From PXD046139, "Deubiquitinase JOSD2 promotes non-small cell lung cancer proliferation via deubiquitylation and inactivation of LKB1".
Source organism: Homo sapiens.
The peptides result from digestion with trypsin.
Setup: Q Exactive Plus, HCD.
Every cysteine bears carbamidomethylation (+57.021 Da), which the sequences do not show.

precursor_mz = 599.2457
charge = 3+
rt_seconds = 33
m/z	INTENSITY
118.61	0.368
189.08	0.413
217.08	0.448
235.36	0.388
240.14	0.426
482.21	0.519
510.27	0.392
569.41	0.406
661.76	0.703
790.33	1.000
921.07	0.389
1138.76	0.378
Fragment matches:
m/z 482.21: y8^2
m/z 661.76: y11^2 +DED
m/z 790.33: y13^2 +EK
m/z 217.08: b2 +SE
m/z 189.08: a2
Best candidate: SEEKDEDSERGDEDR, probability 0.60 or another sequence or form, probability 0.40